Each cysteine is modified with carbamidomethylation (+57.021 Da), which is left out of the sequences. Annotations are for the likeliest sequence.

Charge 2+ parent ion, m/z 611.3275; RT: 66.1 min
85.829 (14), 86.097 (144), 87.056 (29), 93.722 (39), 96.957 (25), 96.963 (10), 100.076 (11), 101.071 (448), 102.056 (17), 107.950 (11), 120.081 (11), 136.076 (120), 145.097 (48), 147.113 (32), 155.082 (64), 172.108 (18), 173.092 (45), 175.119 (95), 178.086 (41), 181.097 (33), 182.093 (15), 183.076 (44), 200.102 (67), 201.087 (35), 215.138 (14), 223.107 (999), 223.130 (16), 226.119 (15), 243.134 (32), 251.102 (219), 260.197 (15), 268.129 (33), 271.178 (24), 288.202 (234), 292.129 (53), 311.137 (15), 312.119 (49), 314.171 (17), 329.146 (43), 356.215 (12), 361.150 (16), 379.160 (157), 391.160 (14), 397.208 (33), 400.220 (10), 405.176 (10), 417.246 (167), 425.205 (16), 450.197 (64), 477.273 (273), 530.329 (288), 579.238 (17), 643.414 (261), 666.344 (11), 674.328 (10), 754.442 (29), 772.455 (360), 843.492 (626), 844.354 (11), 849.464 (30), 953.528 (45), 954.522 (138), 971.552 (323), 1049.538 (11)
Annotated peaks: {"175.119": "y(1)", "288.202": "y(2)", "417.246": "y(3)", "530.329": "y(4)", "643.414": "y(5)", "772.455": "y(6)", "843.492": "y(7)", "971.552": "y(8)", "251.102": "b(2)", "379.160": "b(3)", "450.197": "b(4)", "579.238": "b(5)", "271.178": "y(2)-NH3", "400.220": "y(3)-NH3", "754.442": "y(6)-H2O", "954.522": "y(8)-NH3", "477.273": "y(8)-H2O^2", "361.150": "b(3)-H2O", "223.107": "a(2)", "172.108": "internal QA-CO", "173.092": "internal AE-CO", "183.076": "internal AE-H2O", "200.102": "internal QA", "201.087": "internal AE", "215.138": "internal EI-CO", "243.134": "internal EI", "292.129": "internal YQ", "311.137": "internal QAE-H2O", "314.171": "internal AEI", "329.146": "internal QAE", "356.215": "internal EII", "86.097": "L/I immonium", "101.071": "Q immonium", "102.056": "E immonium", "136.076": "Y immonium"}
Candidate: SYQAEIIELR (99%)
Modifications: none; Matched intensity: 88%; Bonds covered: 8 of 9; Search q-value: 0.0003; Neutral mass: 1220.640 Da; Termini: one end was not made by the enzyme; Residues the ladder does not order: S1-Y2

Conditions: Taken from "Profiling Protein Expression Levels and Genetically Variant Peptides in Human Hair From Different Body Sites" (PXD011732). Sample source (organism): Homo sapiens. The peptides result from digestion with trypsin. The instrument in this experiment was Q Exactive; ions were fragmented by HCD.